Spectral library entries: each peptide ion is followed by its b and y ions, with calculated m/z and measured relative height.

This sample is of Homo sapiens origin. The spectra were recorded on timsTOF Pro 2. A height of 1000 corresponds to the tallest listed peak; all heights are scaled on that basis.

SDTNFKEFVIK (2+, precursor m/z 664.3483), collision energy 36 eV
(260.197 649) <y2>
(418.157 84) <b4>
(565.225 1000) <b5>
(635.376 756) <y5>
(693.320 160) <b6>
(763.471 260) <y6>
(822.363 267) <b7>
(910.540 756) <y7>
(969.431 183) <b8>
(1068.500 427) <b9>
(1181.584 84) <b10>

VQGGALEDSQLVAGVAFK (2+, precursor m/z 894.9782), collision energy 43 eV
(285.156 374) <b3>
(294.181 520) <y2>
(342.177 278) <b4>
(365.218 344) <y3>
(413.214 1000) <b5>
(521.308 252) <y5>
(526.298 298) <b6>
(592.345 970) <y6>
(655.341 348) <b7>
(691.414 111) <y7>
(770.368 293) <b8>
(804.498 737) <y8>
(857.400 247) <b9>
(932.556 136) <y9>
(985.458 222) <b10>
(1019.588 232) <y10>
(1098.543 318) <b11>
(1134.615 470) <y11>
(1197.611 212) <b12>
(1263.658 369) <y12>
(1268.648 268) <b13>
(1325.670 177) <b14>
(1376.742 293) <y13>
(1424.738 111) <b15>
(1447.779 409) <y14>
(1504.801 91) <y15>
(1561.822 111) <y16>
(1642.844 45) <b17>

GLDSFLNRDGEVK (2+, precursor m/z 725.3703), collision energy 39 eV
(633.324 797) <b6>
(817.416 835) <y7>
(903.468 1000) <b8>
(930.500 785) <y8>
(1018.495 481) <b9>
(1075.517 114) <b10>
(1077.569 139) <y9>
(1204.559 709) <b11>
(1303.628 696) <b12>

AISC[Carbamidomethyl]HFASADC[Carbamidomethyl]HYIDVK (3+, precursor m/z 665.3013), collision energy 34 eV
(246.181 289) <y2>
(272.160 161) <b3>
(285.129 372) <b5²⁺>
(361.208 417) <y3>
(467.726 683) <y7²⁺>
(474.292 222) <y4>
(525.240 605) <y8²⁺>
(530.729 450) <b10²⁺>
(569.250 389) <b5>
(604.274 522) <y10²⁺>
(637.356 456) <y5>
(639.793 572) <y11²⁺>
(679.274 328) <b12²⁺>
(713.327 400) <y12²⁺>
(716.318 456) <b6>
(760.806 1000) <b13²⁺>
(774.414 667) <y6>
(781.856 811) <y13²⁺>
(787.356 250) <b7>
(817.348 383) <b14²⁺>
(861.872 456) <y14²⁺>
(874.388 283) <b8>
(874.861 745) <b15²⁺>
(905.388 806) <y15²⁺>
(924.396 367) <b16²⁺>
(934.445 367) <y7>
(945.425 328) <b9>
(1049.472 178) <y8>
(1060.452 50) <b10>
(1120.509 117) <y9>
(1207.541 178) <y10>
(1220.482 228) <b11>
(1278.578 283) <y11>
(1357.541 333) <b12>

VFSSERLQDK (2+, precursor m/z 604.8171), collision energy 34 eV
(819.436 433) <b7>
(875.458 544) <y7>
(962.490 1000) <y8>
(1062.521 411) <b9>
(1109.559 855) <y9>

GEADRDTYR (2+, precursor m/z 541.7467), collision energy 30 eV
(439.230 1000) <y3>
(554.257 384) <y4>
(644.263 416) <b6>
(745.311 520) <b7>
(908.374 480) <b8>